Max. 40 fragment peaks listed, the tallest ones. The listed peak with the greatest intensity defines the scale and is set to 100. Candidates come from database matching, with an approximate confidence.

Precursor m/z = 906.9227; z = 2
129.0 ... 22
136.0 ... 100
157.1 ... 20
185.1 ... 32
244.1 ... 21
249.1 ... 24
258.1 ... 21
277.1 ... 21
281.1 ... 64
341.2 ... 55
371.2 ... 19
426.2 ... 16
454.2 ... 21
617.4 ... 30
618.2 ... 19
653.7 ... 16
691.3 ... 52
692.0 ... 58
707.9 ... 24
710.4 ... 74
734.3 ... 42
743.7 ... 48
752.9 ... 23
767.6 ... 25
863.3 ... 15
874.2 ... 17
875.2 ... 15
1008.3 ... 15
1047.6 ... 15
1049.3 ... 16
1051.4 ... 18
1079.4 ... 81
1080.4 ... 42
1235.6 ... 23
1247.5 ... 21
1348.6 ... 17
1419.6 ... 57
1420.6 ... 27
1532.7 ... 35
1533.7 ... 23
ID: LAGEGEAGEHGAPAGDLYV
Estimated confidence: strong
Other candidates: none found
Modifications: none
Monoisotopic mass: 1811.8326 Da
Precursor error: -1.0 ppm
Share of listed intensity explained: 52%
Measured neutral mass: 1811.831 Da
Labelled peaks:
  136.0 imm(Y)
  157.1 a2
  185.1 b2
  281.1 y2
  371.2 b4
  710.4 b16^2
  734.3 y7
  1008.3 b11
  1051.4 a12
  1079.4 b12
  1080.4 b12 M+1
  1247.5 b14
  1419.6 b16
  1420.6 b16 M+1
  1532.7 b17
  1533.7 b17 M+1

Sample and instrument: Digestion protease: trypsin. Fragmentation by HCD; spectra measured on Orbitrap Fusion. Fragment masses are of low resolution, good to about 0.5 m/z.